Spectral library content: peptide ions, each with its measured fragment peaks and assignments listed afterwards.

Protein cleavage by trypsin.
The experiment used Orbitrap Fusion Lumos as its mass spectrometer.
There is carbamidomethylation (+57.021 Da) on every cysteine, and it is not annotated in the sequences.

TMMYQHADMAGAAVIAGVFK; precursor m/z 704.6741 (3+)
187.144 (int. 90), 201.124 (int. 26), 205.100 (int. 36) "a2", 215.103 (int. 21),
215.139 (int. 50), 229.119 (int. 24), 231.113 (int. 18), 233.096 (int. 15) "b2",
242.150 (int. 17), 248.140 (int. 36), 258.124 (int. 14), 262.119 (int. 16),
276.134 (int. 42), 286.140 (int. 22), 294.181 (int. 32) "y2", 298.140 (int. 16),
316.151 (int. 41), 330.181 (int. 19), 343.198 (int. 100), 358.177 (int. 31),
375.203 (int. 18), 401.238 (int. 13), 404.225 (int. 14), 412.252 (int. 9),
414.271 (int. 62), 427.197 (int. 19), 450.270 (int. 18) "y4", 472.219 (int. 90),
490.235 (int. 42), 519.254 (int. 12), 521.306 (int. 31) "y5", 577.330 (int. 10),
632.333 (int. 17), 634.389 (int. 35) "y6", 664.398 (int. 11), 711.387 (int. 16),
731.398 (int. 11), 733.453 (int. 18) "y7", 734.453 (int. 34), 746.294 (int. 15),
804.491 (int. 19) "y8", 862.505 (int. 34), 866.436 (int. 57) "y17-NH3(2+)", 877.329 (int. 10),
894.457 (int. 18), 895.447 (int. 30), 917.443 (int. 10), 919.424 (int. 14),
932.550 (int. 21) "y10", 961.572 (int. 19), 976.573 (int. 22), 978.371 (int. 18) "b8",
980.517 (int. 12), 1023.500 (int. 49), 1048.604 (int. 72), 1180.579 (int. 13),
1370.662 (int. 9), 1457.755 (int. 12) "y15", 1761.858 (int. 15), 1789.857 (int. 25),
1790.860 (int. 36), 1879.906 (int. 10) "y18", 1888.905 (int. 13), 1888.931 (int. 10)
Assignment confidence: high, 99%

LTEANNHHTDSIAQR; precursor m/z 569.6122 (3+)
143.081 (int. 6), 147.112 (int. 6), 175.119 (int. 22) "y1", 187.144 (int. 8) "a2",
189.087 (int. 6), 196.071 (int. 6), 203.066 (int. 7), 209.092 (int. 5),
226.118 (int. 5), 240.097 (int. 14), 272.171 (int. 24), 274.103 (int. 14),
289.162 (int. 8), 312.167 (int. 7), 319.690 (int. 11), 357.141 (int. 5),
358.208 (int. 22), 359.203 (int. 10), 383.200 (int. 7), 388.230 (int. 27),
419.250 (int. 7), 419.751 (int. 14), 468.741 (int. 7), 474.566 (int. 13),
483.898 (int. 5), 492.231 (int. 5), 501.314 (int. 45), 511.775 (int. 5),
520.278 (int. 16), 525.255 (int. 7), 532.761 (int. 7) "y9(2+)", 551.266 (int. 7),
552.259 (int. 14), 553.253 (int. 5), 561.273 (int. 5), 574.330 (int. 11) "y5",
584.347 (int. 45), 638.376 (int. 7), 667.385 (int. 34), 673.317 (int. 5) "y12-H2O(2+)",
689.357 (int. 5) "y6", 695.393 (int. 35), 756.395 (int. 10), 790.401 (int. 21) "y7",
927.460 (int. 25) "y8", 938.464 (int. 5), 995.496 (int. 61), 1040.553 (int. 69),
1064.513 (int. 5) "y9", 1092.501 (int. 30), 1110.522 (int. 100), 1120.534 (int. 14),
1220.617 (int. 6), 1238.629 (int. 16), 1352.658 (int. 33), 1363.652 (int. 17) "y12",
1404.660 (int. 22) "b13", 1421.690 (int. 7), 1456.640 (int. 13), 1474.661 (int. 17) "y13-H2O",
1492.681 (int. 19) "y13", 1576.719 (int. 18) "y14-NH3", 1591.751 (int. 21), 1593.732 (int. 22) "y14"
Assignment confidence: high, 99%

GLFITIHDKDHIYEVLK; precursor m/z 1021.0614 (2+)
171.112 (int. 18) "b2", 175.119 (int. 15), 215.138 (int. 16) "internal IT", 233.164 (int. 24) "internal LF-CO",
244.165 (int. 51), 251.103 (int. 14), 253.092 (int. 32) "internal HD", 260.196 (int. 29) "y2",
261.159 (int. 14) "internal LF", 272.162 (int. 14), 283.139 (int. 17), 293.112 (int. 21) "internal YE",
318.181 (int. 100) "b3", 344.197 (int. 22) "internal FIT-H2O", 359.264 (int. 19) "y3", 362.207 (int. 16) "internal FIT",
392.178 (int. 17) "internal YEV", 401.218 (int. 26), 404.195 (int. 18), 419.228 (int. 17),
496.214 (int. 16) "internal HDKD", 514.301 (int. 42) "b5-H2O", 532.313 (int. 33) "b5", 545.311 (int. 36),
609.298 (int. 19), 633.273 (int. 20), 642.322 (int. 14), 651.367 (int. 33) "y5",
681.873 (int. 21), 683.339 (int. 15), 698.863 (int. 17) "y11(2+)", 746.357 (int. 37),
764.447 (int. 20) "y6", 786.380 (int. 23), 847.399 (int. 29), 885.438 (int. 15),
891.461 (int. 17) "b15(2+)", 897.470 (int. 19) "b8", 901.515 (int. 17) "y7", 909.418 (int. 19),
932.485 (int. 17), 960.481 (int. 20), 1000.469 (int. 18), 1038.461 (int. 50),
1113.537 (int. 15), 1123.561 (int. 16) "b10-NH3", 1137.529 (int. 54), 1140.589 (int. 18) "b10",
1144.634 (int. 17) "y9", 1151.525 (int. 16), 1249.655 (int. 39) "a11", 1250.608 (int. 37),
1252.580 (int. 40), 1259.655 (int. 30) "y10", 1277.649 (int. 61) "b11", 1351.661 (int. 26),
1354.616 (int. 33), 1362.734 (int. 14), 1390.725 (int. 46) "b12", 1396.712 (int. 73) "y11",
1464.723 (int. 23), 1509.814 (int. 15) "y12", 1610.843 (int. 47) "y13", 1682.842 (int. 61) "b14"
Assignment confidence: high, 99%

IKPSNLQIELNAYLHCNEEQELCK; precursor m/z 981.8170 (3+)
157.095 (int. 10) "internal PS-CO", 185.092 (int. 17) "internal PS", 200.139 (int. 9) "internal NL-CO", 204.086 (int. 11),
228.134 (int. 12) "internal NL", 242.150 (int. 12) "internal LQ", 242.186 (int. 9) "b2", 243.134 (int. 8) "internal IE",
246.127 (int. 12) "internal LC-CO", 274.121 (int. 8) "internal LC", 281.124 (int. 25) "internal PSN-H2O", 289.132 (int. 11) "y2-H2O",
299.135 (int. 61) "internal PSN", 307.143 (int. 70) "y2", 315.166 (int. 9) "internal SNL", 336.118 (int. 9),
339.166 (int. 9) "y5(2+)", 356.193 (int. 10) "internal NLQ", 371.192 (int. 12) "internal QIE", 384.224 (int. 29),
403.157 (int. 14), 412.219 (int. 39) "internal PSNL", 420.226 (int. 25) "y3", 429.244 (int. 16),
469.204 (int. 9), 512.283 (int. 13), 523.253 (int. 19), 540.278 (int. 44) "internal PSNLQ",
541.180 (int. 8) "internal HCNE", 549.269 (int. 21) "y4", 652.326 (int. 10), 653.358 (int. 22) "internal PSNLQI",
660.298 (int. 8) "y5-NH3", 667.261 (int. 8), 670.222 (int. 8), 677.325 (int. 16) "y5",
765.380 (int. 9), 782.404 (int. 13), 798.285 (int. 9), 806.366 (int. 14) "y6",
927.324 (int. 25), 935.415 (int. 15) "y7", 964.490 (int. 10), 1012.416 (int. 10),
1040.406 (int. 31), 1049.445 (int. 15) "y8", 1080.569 (int. 8), 1082.503 (int. 10),
1192.471 (int. 14) "y9-NH3", 1209.486 (int. 64) "y9", 1244.550 (int. 12), 1329.519 (int. 8) "y10-NH3",
1346.541 (int. 100) "y10", 1356.586 (int. 8), 1459.618 (int. 21) "y11", 1501.638 (int. 18),
1591.672 (int. 14), 1614.697 (int. 8), 1622.687 (int. 9) "y12", 1623.700 (int. 19),
1693.740 (int. 16) "y13", 1807.766 (int. 18) "y14", 1920.866 (int. 21) "y15", 2288.958 (int. 14)
Assignment confidence: high, 99%

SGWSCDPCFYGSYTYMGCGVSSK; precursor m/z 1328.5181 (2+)
159.092 (int. 54) "immonium W", 178.061 (int. 7), 187.087 (int. 10), 195.088 (int. 30),
234.145 (int. 11) "y2", 248.071 (int. 9) "internal SC", 258.091 (int. 34) "internal PC", 261.157 (int. 12),
272.089 (int. 12), 276.066 (int. 8) "internal CD", 308.174 (int. 11), 314.151 (int. 8),
321.178 (int. 43) "y3", 331.142 (int. 24) "b3", 363.099 (int. 21) "internal SCD", 373.119 (int. 8) "internal CDP",
374.243 (int. 8), 405.161 (int. 33) "internal PCF", 418.174 (int. 22) "b4", 423.200 (int. 13),
459.185 (int. 13), 477.269 (int. 37) "y5", 520.207 (int. 16), 537.245 (int. 24),
540.229 (int. 14), 549.183 (int. 9) "internal WSCD", 549.228 (int. 10), 554.230 (int. 7),
568.223 (int. 13) "internal PCFY", 605.307 (int. 9), 617.329 (int. 8), 622.334 (int. 10),
637.301 (int. 29) "y6", 650.330 (int. 30), 675.231 (int. 9), 693.235 (int. 15) "b6",
694.322 (int. 100) "y7", 731.374 (int. 9), 825.363 (int. 76) "y8", 851.395 (int. 7),
860.419 (int. 10), 931.411 (int. 7), 948.419 (int. 10), 965.448 (int. 12),
988.427 (int. 51) "y9", 1045.499 (int. 9), 1061.508 (int. 8), 1078.530 (int. 24),
1089.475 (int. 51) "y10", 1146.543 (int. 15), 1208.595 (int. 7), 1217.577 (int. 11),
1225.607 (int. 13), 1252.538 (int. 35) "y11", 1318.634 (int. 10), 1319.627 (int. 11),
1338.695 (int. 7), 1339.599 (int. 18), 1378.590 (int. 9) "y13-H2O", 1396.591 (int. 91) "y13",
1432.708 (int. 8), 1559.666 (int. 48) "y14", 1706.740 (int. 14) "y15", 1963.828 (int. 41) "y17"
Assignment confidence: high, 99%

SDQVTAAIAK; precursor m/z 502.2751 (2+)
101.067 (int. 23), 105.065 (int. 8), 110.071 (int. 10), 120.080 (int. 11),
129.102 (int. 50) "y1-H2O", 130.086 (int. 15) "y1-NH3", 136.075 (int. 26), 147.112 (int. 48) "y1",
157.060 (int. 14), 173.091 (int. 7), 175.071 (int. 13) "a2", 175.119 (int. 29),
183.112 (int. 20), 185.164 (int. 18), 199.180 (int. 7), 200.139 (int. 17) "y2-H2O",
201.123 (int. 17) "y2-NH3", 203.066 (int. 17) "b2", 215.139 (int. 19), 216.098 (int. 21),
218.150 (int. 21) "y2", 220.092 (int. 7), 227.175 (int. 8), 240.134 (int. 6),
242.186 (int. 11), 243.134 (int. 67), 244.093 (int. 10), 244.129 (int. 7) "internal TAA",
258.145 (int. 16), 260.197 (int. 100), 276.156 (int. 17), 288.203 (int. 9),
331.126 (int. 19) "b3", 331.235 (int. 9) "y3", 335.150 (int. 19), 356.219 (int. 12),
363.186 (int. 10), 371.230 (int. 11), 387.273 (int. 8), 389.240 (int. 18),
402.273 (int. 10) "y4", 454.233 (int. 8), 473.310 (int. 14) "y5", 476.267 (int. 10),
484.314 (int. 11), 546.291 (int. 12), 559.311 (int. 23), 574.357 (int. 68) "y6",
622.230 (int. 25), 632.378 (int. 11), 670.390 (int. 13), 673.427 (int. 27) "y7",
674.354 (int. 20), 686.398 (int. 7), 774.399 (int. 10), 783.475 (int. 21) "y8-H2O",
784.464 (int. 17) "y8-NH3", 785.295 (int. 8), 787.435 (int. 51), 790.400 (int. 31),
801.488 (int. 8) "y8", 803.437 (int. 7), 875.467 (int. 8), 889.437 (int. 18)
Assignment confidence: high, 99%